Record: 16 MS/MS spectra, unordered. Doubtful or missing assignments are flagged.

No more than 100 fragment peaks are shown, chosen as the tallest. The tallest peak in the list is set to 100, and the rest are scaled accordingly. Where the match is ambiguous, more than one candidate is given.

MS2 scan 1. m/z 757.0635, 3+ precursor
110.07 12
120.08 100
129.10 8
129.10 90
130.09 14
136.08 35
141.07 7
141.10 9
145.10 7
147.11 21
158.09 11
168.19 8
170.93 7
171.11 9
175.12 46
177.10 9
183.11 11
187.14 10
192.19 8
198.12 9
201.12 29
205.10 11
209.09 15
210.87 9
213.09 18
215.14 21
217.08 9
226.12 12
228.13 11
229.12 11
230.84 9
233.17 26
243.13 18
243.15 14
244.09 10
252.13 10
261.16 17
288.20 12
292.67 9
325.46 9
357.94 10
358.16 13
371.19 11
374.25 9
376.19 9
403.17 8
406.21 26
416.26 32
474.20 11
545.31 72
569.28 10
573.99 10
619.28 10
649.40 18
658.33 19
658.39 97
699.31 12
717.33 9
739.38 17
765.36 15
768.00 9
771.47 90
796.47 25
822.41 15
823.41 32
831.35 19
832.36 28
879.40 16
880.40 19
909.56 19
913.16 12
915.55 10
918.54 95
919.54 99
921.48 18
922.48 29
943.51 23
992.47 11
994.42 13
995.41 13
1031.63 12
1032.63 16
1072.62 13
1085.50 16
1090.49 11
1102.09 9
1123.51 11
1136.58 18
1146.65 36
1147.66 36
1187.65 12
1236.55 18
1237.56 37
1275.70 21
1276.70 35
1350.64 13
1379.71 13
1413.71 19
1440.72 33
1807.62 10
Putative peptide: no confident match

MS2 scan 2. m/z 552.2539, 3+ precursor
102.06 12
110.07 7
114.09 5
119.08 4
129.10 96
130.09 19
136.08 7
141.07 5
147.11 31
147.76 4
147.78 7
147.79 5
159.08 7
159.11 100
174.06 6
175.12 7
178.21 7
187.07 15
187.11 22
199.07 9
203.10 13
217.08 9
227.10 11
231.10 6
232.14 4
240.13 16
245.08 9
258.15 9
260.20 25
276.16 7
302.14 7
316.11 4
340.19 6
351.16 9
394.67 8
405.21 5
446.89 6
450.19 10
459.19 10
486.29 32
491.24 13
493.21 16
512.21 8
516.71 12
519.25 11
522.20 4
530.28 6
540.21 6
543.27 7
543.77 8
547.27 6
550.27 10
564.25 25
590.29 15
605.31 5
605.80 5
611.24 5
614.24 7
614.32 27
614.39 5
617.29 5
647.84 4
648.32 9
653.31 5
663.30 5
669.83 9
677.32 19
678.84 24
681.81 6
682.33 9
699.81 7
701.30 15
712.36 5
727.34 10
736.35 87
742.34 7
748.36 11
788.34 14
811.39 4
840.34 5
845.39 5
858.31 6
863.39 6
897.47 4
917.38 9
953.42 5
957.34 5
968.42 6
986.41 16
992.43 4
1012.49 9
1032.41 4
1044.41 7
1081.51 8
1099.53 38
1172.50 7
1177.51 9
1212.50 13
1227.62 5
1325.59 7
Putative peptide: not identified

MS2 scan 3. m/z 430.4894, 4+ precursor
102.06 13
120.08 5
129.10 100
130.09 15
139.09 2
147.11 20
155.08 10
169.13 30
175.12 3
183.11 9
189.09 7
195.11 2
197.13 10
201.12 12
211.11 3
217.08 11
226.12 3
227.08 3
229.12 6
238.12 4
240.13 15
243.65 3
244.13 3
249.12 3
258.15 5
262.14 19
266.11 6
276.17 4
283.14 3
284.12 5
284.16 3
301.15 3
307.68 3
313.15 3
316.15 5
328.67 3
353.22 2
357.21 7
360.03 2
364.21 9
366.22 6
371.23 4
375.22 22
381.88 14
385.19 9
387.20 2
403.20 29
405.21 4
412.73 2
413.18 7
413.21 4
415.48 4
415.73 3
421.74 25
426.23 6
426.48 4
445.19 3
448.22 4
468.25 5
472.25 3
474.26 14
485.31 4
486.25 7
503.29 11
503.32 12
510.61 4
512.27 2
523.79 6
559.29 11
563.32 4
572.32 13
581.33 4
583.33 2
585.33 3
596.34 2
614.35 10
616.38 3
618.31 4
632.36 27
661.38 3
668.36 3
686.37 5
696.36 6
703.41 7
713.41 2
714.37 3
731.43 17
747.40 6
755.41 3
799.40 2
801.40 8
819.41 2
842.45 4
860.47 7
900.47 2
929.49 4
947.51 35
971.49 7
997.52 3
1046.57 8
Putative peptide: no peptide assigned

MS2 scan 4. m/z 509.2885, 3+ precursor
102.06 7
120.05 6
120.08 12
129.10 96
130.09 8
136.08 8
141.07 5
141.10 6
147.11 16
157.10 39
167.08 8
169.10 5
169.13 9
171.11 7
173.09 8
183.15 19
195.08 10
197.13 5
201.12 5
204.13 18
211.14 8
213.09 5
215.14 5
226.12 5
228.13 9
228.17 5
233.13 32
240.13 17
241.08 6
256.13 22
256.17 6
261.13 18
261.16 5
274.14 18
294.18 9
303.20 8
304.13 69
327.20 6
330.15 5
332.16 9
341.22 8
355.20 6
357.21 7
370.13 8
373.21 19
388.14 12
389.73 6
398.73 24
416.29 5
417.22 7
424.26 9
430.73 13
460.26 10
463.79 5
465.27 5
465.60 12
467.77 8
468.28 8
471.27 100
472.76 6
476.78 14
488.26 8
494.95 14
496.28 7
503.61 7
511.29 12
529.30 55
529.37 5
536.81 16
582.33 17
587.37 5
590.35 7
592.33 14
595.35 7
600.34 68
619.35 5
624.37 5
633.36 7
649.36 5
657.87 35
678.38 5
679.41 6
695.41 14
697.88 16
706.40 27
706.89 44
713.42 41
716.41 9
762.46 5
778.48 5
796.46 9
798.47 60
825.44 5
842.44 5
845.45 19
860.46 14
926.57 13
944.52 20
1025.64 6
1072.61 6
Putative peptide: (+42.01)-APIEKVEEIRNGK picked at isotope +1, probability 90%
Formula: C66H113N19O22
Peak identities:
471.27	y(12)^3
129.10	y(1)-H2O
706.89	y(12)^2 13C
657.87	y(11)^2
706.40	y(12)^2
944.52	y(8)
845.45	y(7)
204.13	y(2)
536.81	y(9)^2
147.11	y(1)
697.88	y(12)-NH3^2
592.33	y(10)-H2O^2
294.18	y(5)^2
716.41	y(6)
130.09	y(1)-NH3
102.06	immonium E
472.76	y(8)^2
1072.61	y(9)
587.37	y(5)
649.36	y(11)-NH3^2

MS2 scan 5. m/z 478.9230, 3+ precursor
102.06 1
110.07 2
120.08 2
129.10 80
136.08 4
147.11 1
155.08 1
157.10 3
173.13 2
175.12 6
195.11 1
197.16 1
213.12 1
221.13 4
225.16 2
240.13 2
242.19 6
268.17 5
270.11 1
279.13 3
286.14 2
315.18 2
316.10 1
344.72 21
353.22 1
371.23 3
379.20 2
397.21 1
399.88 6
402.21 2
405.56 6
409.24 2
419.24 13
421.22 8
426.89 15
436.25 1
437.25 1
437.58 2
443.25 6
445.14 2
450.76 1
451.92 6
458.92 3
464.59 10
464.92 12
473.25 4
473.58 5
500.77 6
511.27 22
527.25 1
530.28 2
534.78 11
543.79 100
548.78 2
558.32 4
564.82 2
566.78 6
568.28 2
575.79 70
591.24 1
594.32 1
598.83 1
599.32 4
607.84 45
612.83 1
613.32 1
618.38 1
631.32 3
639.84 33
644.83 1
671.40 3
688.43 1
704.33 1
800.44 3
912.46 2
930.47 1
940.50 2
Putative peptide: (+42.01)-LKEGM(+15.99)ELRPFR picked at isotope +1, probability 99%
Formula: C63H104N18O18S
Peak identities:
543.79	y(9)-CH4SO^2
575.79	y(9)^2
607.84	y(10)-CH4SO^2
639.84	y(10)^2
511.27	y(8)^2
344.72	y(5)^2
426.89	y(10)^3
419.24	y(3)
566.78	y(9)-H2O^2
175.12	y(1)
558.32	y(4)-NH3
631.32	y(10)-NH3^2
800.44	y(6)-NH3
671.40	y(5)-NH3
120.08	immonium F
409.24	y(6)^2
402.21	y(3)-NH3
688.43	y(5)
102.06	immonium E

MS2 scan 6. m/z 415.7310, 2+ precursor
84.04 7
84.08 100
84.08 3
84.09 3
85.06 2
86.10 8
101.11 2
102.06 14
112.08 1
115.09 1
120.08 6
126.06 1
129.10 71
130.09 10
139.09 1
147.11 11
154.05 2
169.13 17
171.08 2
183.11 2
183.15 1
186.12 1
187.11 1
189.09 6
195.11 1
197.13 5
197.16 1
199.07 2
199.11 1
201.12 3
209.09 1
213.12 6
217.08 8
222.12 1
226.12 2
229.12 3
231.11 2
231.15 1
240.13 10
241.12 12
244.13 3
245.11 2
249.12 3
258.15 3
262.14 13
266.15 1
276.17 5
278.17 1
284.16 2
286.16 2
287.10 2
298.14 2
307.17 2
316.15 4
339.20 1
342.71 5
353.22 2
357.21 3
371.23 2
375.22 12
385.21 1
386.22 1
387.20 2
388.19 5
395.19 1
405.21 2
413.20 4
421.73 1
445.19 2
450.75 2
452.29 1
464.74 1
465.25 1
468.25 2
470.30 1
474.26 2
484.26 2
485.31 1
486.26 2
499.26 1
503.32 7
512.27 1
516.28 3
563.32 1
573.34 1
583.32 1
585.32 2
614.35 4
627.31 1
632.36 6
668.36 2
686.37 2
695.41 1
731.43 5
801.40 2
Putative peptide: unknown

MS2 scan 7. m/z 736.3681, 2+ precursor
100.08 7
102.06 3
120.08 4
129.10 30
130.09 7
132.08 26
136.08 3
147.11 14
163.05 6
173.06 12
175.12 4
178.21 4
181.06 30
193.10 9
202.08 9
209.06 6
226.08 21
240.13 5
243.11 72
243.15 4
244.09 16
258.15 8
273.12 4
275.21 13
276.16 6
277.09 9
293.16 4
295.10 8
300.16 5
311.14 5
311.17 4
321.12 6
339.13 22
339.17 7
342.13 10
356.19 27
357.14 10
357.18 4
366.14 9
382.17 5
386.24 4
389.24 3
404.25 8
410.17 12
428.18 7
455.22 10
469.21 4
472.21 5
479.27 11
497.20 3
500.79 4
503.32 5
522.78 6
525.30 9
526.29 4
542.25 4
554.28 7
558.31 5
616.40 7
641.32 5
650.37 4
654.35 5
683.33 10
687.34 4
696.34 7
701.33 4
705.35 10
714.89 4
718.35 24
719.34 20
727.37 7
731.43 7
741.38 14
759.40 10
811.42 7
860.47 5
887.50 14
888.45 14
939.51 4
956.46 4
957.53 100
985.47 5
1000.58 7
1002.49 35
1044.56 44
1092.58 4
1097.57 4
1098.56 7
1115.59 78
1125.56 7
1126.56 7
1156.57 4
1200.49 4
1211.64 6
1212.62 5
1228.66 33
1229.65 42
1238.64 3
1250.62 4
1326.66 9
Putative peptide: NQILNFSESYKK picked at isotope +1, probability 90%
Formula: C66H103N17O21
Peak identities:
1115.59	y(9)
243.11	b(2)
1229.65	y(10) 13C
1002.49	y(8)
1228.66	y(10)
129.10	y(1)-H2O
356.19	b(3)
226.08	b(2)-NH3
741.38	y(6)
888.45	y(7)
147.11	y(1)
275.21	y(2)
525.30	y(4)
339.17	b(3)-NH3
727.37	p-NH3^2
130.09	y(1)-NH3
1098.56	y(9)-H2O 13C
1211.64	y(10)-NH3
1212.62	y(10)-NH3 13C
654.35	y(5)
985.47	y(8)-NH3
120.08	immonium F
1097.57	y(9)-H2O
136.08	immonium Y
102.06	immonium E

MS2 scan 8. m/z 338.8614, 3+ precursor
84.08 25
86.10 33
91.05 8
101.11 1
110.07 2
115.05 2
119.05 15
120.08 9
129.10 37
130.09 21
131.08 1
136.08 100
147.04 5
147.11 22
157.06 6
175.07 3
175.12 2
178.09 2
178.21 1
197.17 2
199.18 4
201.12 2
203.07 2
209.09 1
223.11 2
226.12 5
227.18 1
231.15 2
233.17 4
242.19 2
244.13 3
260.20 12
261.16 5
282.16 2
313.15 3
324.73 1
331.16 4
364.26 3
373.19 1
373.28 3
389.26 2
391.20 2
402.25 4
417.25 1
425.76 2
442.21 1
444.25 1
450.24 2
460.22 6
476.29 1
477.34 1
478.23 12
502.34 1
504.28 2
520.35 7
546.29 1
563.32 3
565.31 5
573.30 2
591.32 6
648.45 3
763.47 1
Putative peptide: YSN(+0.98)KFIIK picked at isotope +1, probability 99%
Formula: C49H76N10O13
Peak identities:
136.08	immonium Y
129.10	y(1)-H2O
86.10	immonium L/I
84.08	immonium K-NH3
147.11	y(1)
130.09	y(1)-NH3
260.20	y(2)
478.23	internal SN(+0.98)KF
120.08	immonium F
520.35	y(4)
261.16	internal FI
233.17	internal FI-CO
331.16	internal SN(+0.98)K
199.18	internal II-CO
373.28	y(3)
175.07	internal SN(+0.98)-CO
244.13	internal N(+0.98)K
313.15	internal SN(+0.98)K-H2O
648.45	y(5)
223.11	a(2)
391.20	internal N(+0.98)KF
203.07	internal SN(+0.98)
389.26	internal KFI
504.28	internal N(+0.98)KFI
425.76	y(7)^2
242.19	y(2)-H2O
502.34	y(4)-H2O
763.47	y(6)
324.73	y(5)^2
101.11	immonium K
227.18	internal II

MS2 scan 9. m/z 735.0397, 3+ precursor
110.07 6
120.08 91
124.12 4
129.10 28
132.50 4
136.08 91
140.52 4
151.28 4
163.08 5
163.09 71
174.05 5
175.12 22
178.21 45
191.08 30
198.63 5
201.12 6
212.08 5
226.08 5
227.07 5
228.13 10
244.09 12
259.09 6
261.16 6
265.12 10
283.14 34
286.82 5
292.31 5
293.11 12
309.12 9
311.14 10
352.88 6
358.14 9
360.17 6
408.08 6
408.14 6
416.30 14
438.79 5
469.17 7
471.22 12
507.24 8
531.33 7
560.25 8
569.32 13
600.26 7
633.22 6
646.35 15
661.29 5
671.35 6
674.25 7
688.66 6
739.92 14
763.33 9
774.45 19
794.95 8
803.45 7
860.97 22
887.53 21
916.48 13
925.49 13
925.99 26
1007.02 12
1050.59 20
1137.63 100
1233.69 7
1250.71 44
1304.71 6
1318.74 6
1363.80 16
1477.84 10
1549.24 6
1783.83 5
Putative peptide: (+42.01)-FYEDQNLISYLKDDIKR picked at isotope +1, probability 99%
Formula: C100H152N24O32
Peak identities:
1137.63	y(9)
120.08	immonium F
136.08	immonium Y
1250.71	y(10)
925.99	y(15)^2 13C
175.12	y(1)
860.97	y(14)^2
887.53	y(7)
1050.59	y(8)
774.45	y(6)
1363.80	y(11)
646.35	y(5)
416.30	y(3)
925.49	y(15)^2
569.32	y(9)^2
916.48	y(15)-H2O^2
244.09	internal DQ
293.11	internal YE
471.22	internal DQNL
1007.02	y(16)^2
265.12	internal YE-CO
228.13	internal NL
1477.84	y(12)
358.14	internal DQN
1233.69	y(10)-NH3
531.33	y(4)
803.45	y(13)^2
201.12	internal IS
408.14	internal YED

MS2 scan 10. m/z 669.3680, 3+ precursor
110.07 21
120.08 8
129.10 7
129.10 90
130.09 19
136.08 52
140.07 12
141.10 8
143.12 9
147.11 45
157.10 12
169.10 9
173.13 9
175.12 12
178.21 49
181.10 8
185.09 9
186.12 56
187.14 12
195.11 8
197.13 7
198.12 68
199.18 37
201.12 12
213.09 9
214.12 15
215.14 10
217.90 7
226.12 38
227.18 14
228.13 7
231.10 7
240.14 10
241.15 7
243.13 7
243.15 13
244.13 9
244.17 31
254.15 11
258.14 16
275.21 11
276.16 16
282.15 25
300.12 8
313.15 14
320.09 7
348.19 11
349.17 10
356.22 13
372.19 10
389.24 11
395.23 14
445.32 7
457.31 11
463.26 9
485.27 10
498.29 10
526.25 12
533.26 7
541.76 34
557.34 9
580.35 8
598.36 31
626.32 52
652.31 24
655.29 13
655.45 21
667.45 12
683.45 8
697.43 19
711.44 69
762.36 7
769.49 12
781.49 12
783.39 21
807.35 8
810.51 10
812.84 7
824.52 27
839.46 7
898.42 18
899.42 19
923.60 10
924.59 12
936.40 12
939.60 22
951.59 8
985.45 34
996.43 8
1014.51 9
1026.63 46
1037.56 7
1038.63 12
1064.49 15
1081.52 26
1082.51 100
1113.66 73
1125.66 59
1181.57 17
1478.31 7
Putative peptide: IINKEIIVPSN(+0.98)KESYEK picked at isotope +1, probability 99%
Formula: C90H149N21O30
Peak identities:
1082.51	y(9)
129.10	y(1)-H2O
711.44	b(6)
136.08	immonium Y
147.11	y(1)
199.18	a(2)
541.76	y(9)^2
985.45	y(8)
598.36	b(5)
824.52	b(7)
783.39	y(6)
130.09	y(1)-NH3
899.42	y(7) 13C
898.42	y(7)
1181.57	y(10)
276.16	y(2)
258.14	y(2)-H2O
1064.49	y(9)-H2O
227.18	b(2)
655.29	y(5)
356.22	b(6)^2
526.25	y(4)
924.59	b(8) 13C
372.19	internal NKE
485.27	internal INKE
923.60	b(8)
300.12	internal PSN(+0.98)
683.45	a(6)
580.35	b(5)-H2O

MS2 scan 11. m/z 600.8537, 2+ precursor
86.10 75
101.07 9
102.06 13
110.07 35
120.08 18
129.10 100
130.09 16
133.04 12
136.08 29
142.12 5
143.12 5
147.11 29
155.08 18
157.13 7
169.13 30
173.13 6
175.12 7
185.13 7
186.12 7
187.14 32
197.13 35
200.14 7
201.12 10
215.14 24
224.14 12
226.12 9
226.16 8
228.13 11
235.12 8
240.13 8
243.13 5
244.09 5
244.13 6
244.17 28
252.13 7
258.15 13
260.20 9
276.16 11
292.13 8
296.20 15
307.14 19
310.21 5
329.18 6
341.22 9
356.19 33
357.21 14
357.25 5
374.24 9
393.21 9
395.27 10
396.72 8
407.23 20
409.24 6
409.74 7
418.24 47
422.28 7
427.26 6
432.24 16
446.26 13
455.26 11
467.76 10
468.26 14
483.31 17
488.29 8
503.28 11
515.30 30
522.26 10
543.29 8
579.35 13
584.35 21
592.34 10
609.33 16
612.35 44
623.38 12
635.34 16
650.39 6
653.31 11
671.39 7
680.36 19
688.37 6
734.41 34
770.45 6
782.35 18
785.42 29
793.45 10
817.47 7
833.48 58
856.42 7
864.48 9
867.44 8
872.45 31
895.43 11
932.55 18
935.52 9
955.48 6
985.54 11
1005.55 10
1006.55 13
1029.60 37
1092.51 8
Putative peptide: no peptide assigned

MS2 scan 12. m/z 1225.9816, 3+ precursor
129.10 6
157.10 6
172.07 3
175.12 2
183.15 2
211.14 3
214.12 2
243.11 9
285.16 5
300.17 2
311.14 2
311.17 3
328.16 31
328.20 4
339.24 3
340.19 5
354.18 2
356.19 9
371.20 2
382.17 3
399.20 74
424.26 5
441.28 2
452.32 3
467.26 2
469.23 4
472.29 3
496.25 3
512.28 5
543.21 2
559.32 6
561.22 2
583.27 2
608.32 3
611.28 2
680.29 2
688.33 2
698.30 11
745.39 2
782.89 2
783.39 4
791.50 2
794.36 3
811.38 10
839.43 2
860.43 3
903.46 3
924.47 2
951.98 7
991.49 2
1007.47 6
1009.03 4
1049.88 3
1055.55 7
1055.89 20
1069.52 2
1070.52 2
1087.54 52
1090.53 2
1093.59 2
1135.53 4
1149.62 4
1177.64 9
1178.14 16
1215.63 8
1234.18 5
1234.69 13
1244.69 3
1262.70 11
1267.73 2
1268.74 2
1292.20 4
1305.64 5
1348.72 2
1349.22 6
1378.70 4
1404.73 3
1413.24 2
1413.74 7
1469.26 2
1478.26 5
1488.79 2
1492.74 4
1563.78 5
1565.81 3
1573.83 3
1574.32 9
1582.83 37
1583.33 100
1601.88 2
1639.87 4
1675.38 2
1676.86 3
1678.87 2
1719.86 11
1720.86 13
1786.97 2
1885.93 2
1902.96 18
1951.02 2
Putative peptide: (+42.01)-LGN(+0.98)AIPLEENDLPLKLPEIANYKPSGTGESPLSR, probability 99%
Formula: C163H263N41O55
Peak identities:
1583.33	y(29)^2 13C
1087.54	y(11)
1582.83	y(29)^2
1902.96	y(18)
1178.14	y(22)^2 13C
1234.69	y(23)^2 13C
698.30	internal PLEEND
1574.32	y(29)-NH3^2
1177.64	y(22)^2
1215.63	y(12)
951.98	y(18)^2
1413.74	y(26)^2 13C
559.32	y(5)
1563.78	y(15)
1234.18	y(23)^2
340.19	internal PLE
1492.74	y(14)
1378.70	y(13)
469.23	internal PLEE
1149.62	b(21)^2
339.24	internal PLK
608.32	y(12)^2
1676.86	y(16)
903.46	y(9)
452.32	internal LPLK
1573.83	y(29)-H2O^2
1404.73	y(26)-NH3^2
211.14	internal IP
472.29	y(4)
1885.93	y(18)-NH3
183.15	internal IP-CO
175.12	y(1)
1413.24	y(26)^2
583.27	internal PLEEN
745.39	y(7)
1070.52	y(11)-NH3
1069.52	y(11)-H2O
1469.26	y(27)-NH3^2
688.33	internal PEIANY
1348.72	y(25)^2

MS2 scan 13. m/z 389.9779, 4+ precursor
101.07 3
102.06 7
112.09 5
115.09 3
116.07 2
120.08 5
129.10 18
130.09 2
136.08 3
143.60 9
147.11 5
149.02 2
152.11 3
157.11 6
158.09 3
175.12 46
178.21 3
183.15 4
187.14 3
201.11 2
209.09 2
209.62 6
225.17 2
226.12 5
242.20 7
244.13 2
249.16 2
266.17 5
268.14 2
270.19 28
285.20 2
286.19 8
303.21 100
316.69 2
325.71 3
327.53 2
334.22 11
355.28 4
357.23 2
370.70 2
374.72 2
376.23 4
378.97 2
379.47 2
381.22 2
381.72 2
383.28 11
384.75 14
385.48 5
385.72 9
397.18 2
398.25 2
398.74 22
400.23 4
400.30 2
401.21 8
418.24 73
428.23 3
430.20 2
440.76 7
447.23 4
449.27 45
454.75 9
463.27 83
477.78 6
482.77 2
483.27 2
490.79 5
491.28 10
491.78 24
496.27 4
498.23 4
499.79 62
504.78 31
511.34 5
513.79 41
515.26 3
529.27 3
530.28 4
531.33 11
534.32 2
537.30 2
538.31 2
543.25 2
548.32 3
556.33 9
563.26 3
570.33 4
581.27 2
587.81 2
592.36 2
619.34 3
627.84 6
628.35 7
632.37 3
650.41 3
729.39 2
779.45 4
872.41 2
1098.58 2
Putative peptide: not identified

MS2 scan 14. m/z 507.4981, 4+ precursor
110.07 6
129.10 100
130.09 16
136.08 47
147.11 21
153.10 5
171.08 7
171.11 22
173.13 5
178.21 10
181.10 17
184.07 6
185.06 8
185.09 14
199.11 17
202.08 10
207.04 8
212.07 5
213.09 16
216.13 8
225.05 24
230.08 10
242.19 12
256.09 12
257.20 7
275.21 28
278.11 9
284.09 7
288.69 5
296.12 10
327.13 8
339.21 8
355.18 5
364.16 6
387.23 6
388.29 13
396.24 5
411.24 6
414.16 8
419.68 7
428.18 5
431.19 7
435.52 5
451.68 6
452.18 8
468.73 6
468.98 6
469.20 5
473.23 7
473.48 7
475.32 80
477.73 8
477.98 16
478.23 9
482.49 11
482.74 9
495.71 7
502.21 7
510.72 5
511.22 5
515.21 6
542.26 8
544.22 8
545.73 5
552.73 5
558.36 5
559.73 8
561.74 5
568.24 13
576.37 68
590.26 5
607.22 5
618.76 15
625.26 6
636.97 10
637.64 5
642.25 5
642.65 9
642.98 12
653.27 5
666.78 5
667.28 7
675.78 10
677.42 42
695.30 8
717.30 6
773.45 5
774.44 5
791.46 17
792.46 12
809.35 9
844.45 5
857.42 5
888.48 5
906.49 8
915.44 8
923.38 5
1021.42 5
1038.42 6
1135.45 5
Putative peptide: TPDNSKYSN(+0.98)NNNTTSLKK, probability 35% / TPDNSKYSNNN(+0.98)NTTSLKK, probability 35% / TPDNSKYSNN(+0.98)NNTTSLKK, probability 20% / TPDN(+0.98)SKYSNNNNTTSLKK, probability 5%
Peak identities (first sequence):
129.10	y(1)-H2O
475.32	y(4)
576.37	y(5)
136.08	immonium Y
677.42	y(6)
275.21	y(2)
171.11	a(2)
147.11	y(1)
181.10	b(2)-H2O
199.11	b(2)
791.46	y(7)
130.09	y(1)-NH3
213.09	internal PD
618.76	b(11)^2
185.09	internal PD-CO
388.29	y(3)
642.98	y(17)^3 13C
242.19	internal LK
792.46	y(7) 13C
675.78	b(12)^2
230.08	internal DN
296.12	b(3)-H2O
202.08	internal NS
642.65	y(17)^3
542.26	internal PDNSK
327.13	internal PDN
339.21	y(6)^2
414.16	internal PDNS
216.13	internal SK
431.19	internal NNTT
495.71	b(9)-H2O^2
667.28	b(12)-NH3^2
257.20	y(2)-H2O
515.21	b(5)
717.30	b(13)-H2O^2
184.07	internal NS-H2O
387.23	y(7)-H2O^2
558.36	y(5)-H2O
561.74	b(10)^2
888.48	y(8)-NH3
552.73	b(10)-H2O^2
288.69	y(5)^2
666.78	b(12)-H2O^2
773.45	y(7)-H2O
857.42	y(15)^2
428.18	b(4)
396.24	y(7)^2
774.44	y(7)-NH3

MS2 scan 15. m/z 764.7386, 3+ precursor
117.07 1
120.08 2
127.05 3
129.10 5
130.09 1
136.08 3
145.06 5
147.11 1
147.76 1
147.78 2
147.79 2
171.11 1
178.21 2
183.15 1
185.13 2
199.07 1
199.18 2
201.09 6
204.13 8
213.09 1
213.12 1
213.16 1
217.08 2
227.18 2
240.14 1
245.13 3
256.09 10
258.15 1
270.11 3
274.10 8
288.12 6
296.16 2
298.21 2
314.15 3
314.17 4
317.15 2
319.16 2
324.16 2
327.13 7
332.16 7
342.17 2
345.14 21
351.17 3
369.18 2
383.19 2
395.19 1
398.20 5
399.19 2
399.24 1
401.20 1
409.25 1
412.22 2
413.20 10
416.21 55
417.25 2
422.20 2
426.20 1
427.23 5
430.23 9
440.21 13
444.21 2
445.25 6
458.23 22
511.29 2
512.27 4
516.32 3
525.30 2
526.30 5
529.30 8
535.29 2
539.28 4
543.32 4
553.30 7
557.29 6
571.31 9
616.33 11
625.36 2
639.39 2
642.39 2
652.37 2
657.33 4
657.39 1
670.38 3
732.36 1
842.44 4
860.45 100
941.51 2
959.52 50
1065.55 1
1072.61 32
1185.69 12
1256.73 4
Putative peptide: unknown

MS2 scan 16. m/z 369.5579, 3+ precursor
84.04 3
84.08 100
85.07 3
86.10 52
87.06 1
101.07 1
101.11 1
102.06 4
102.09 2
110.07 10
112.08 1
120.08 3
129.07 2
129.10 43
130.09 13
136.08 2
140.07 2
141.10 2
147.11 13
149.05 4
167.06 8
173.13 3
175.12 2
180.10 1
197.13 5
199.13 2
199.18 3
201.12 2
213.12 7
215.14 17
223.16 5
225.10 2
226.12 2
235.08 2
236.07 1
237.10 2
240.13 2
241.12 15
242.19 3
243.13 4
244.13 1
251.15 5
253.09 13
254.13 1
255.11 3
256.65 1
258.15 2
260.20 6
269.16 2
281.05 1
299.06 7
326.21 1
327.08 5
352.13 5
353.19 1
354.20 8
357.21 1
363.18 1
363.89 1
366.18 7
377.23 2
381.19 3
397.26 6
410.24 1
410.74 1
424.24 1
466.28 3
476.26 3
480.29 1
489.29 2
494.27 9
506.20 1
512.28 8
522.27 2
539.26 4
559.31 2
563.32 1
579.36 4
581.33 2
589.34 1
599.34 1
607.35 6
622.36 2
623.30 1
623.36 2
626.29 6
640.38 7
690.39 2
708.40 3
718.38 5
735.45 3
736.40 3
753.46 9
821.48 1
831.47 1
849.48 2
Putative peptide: KIESM(+15.99)KILK picked at isotope +1, probability 90%
Formula: C49H92N12O14S
Peak identities:
84.08	immonium K-NH3
86.10	immonium L/I
129.10	y(1)-H2O
147.11	y(1)
130.09	y(1)-NH3
354.20	b(3)-NH3
260.20	y(2)
102.06	immonium E
242.19	b(2)
84.04	immonium E-H2O
735.45	y(6)
489.29	y(8)^2
101.11	a(1)
424.24	y(7)-NH3^2
480.29	b(8)^2

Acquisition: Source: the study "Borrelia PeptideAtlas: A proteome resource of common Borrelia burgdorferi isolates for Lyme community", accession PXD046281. The sample comes from Borreliella burgdorferi.